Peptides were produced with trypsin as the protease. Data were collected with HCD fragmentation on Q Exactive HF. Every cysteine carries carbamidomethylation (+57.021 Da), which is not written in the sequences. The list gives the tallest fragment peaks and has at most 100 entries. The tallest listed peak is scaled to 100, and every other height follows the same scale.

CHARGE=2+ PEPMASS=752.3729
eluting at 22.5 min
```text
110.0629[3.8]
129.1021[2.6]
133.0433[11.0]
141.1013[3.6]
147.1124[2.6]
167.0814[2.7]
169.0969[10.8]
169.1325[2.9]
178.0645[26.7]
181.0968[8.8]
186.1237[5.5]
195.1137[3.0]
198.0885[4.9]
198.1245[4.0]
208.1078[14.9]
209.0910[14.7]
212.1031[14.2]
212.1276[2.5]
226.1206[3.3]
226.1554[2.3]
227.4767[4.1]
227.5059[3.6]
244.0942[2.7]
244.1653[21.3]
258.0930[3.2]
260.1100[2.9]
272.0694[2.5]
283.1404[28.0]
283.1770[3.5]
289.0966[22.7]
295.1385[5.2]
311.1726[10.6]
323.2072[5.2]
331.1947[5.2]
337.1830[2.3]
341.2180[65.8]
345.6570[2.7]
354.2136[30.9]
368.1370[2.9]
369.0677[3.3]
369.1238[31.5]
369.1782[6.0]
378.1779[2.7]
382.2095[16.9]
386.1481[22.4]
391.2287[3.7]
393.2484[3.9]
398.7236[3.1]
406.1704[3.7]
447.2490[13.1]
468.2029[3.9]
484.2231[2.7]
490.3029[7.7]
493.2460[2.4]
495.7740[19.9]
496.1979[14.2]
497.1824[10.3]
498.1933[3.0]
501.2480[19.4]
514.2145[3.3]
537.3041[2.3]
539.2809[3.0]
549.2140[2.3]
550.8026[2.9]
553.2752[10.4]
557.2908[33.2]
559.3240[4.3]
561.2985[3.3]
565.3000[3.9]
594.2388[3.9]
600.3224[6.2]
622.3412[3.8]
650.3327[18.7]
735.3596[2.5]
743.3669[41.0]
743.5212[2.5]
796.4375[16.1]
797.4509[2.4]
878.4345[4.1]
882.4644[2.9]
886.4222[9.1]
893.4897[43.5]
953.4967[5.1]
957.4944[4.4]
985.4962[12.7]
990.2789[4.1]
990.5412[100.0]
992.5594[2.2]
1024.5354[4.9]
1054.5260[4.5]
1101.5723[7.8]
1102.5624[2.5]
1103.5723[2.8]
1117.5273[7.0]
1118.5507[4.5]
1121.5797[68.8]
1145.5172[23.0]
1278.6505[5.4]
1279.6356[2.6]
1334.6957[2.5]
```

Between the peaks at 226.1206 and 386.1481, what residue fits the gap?
That is a gap of 160.0275, so it matches cysteine (C) with carbamidomethylation (residue mass 160.0306).

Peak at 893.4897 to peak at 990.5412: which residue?
Peak-to-peak difference 97.0515; matches proline (P), residue mass 97.0528.

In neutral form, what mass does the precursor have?
Subtract 1.00728 from the m/z and multiply the result by 2: 1502.731 Da.

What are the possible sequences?
QPCQPPPVVCPPK
Match probability: 0.99

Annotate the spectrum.
y1-18 129.1021; immonium C(cam) 133.0433; y1 147.1124; int(PP) 195.1137; a2 198.1245; b2-18 208.1078; b2-17 209.0910; b2 226.1206; y2-18 226.1554; y2 244.1653; int(CQ) 289.0966; y3-18 323.2072; y3 341.2180; b3-18 368.1370; b3-17 369.1238; b3 386.1481; int(PPVV) 393.2484; y7^2 398.7236; y8^2 447.2490; y4-17 484.2231; int(PPPVV) 490.3029; y9^2 495.7740; b4-18 496.1979; b4-17 497.1824; y4 501.2480; b5-17 594.2388; y5 600.3224; int(PPPVVC) 650.3327; prec-18^2 743.3669; y7 796.4375; b8-18 886.4222; y8 893.4897; b9-18 985.4962; y9 990.5412; y10-17 1101.5723; b10-18 1145.5172

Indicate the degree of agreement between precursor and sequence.
Referenced to the computed m/z of 752.3760, the error is -4.1 ppm.

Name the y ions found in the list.
y1, y2, y3, y4, y5, y7, y8 and y9.

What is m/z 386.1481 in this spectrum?
The m/z 386.1481 peak is b3, meaning the first 3 residues (QPC), charge 1+.